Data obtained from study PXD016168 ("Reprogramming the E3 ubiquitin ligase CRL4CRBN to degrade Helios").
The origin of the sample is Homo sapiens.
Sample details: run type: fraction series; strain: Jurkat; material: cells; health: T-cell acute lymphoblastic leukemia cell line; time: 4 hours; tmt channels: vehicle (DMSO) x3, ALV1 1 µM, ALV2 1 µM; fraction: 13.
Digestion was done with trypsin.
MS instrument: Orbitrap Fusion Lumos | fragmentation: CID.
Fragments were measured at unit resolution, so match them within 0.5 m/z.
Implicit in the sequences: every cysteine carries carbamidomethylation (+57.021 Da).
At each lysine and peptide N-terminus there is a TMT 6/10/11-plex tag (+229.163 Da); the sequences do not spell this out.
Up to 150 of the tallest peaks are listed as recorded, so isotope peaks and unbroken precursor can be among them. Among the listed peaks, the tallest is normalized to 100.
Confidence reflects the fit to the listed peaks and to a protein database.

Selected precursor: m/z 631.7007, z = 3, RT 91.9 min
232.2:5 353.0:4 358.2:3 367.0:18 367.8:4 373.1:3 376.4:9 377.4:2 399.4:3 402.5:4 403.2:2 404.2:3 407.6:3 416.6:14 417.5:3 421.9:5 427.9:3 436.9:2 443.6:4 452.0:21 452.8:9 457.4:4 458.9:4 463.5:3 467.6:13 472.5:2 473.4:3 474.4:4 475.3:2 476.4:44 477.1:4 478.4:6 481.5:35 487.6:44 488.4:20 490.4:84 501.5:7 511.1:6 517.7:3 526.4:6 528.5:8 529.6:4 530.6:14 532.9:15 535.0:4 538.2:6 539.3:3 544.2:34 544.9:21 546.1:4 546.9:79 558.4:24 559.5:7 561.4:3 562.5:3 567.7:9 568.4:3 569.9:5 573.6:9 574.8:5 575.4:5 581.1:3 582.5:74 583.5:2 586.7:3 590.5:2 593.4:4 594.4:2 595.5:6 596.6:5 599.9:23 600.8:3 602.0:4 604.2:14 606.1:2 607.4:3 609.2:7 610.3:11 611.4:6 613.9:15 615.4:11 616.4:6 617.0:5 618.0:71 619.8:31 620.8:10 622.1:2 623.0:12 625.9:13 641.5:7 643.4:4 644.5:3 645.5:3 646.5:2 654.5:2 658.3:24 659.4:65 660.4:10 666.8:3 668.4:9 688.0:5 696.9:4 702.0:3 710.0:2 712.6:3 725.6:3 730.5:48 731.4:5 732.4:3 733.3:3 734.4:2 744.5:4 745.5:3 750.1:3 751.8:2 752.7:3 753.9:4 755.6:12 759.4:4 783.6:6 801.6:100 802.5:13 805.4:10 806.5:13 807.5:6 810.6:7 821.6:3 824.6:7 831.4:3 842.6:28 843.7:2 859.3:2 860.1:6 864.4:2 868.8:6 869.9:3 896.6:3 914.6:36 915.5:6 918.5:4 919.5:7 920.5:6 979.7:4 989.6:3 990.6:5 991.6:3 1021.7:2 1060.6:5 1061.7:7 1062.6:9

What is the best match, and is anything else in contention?
NIALNSHLAATGGGIVR
Estimated confidence: 99%

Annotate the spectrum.
801.6: y9
490.4: b7++
546.9: b8++
582.5: b9++
618.0: b10++
659.4: y7
730.5: y8
914.6: y10
842.6: b6
558.4: y6
802.5: y9 isotope
625.9: prec-H2O+++
755.6: b5
660.4: y7 isotope
668.4: b11++
573.6: b9-H2O++
528.5: b3
559.5: y6 isotope
501.5: y5
915.5: y10 isotope
731.4: y8 isotope
457.4: b2
979.7: b7
843.7: b6 isotope

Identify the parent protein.
Methyltransferase-like protein 22 (METTL22, Q9BUU2), residues 246 to 262.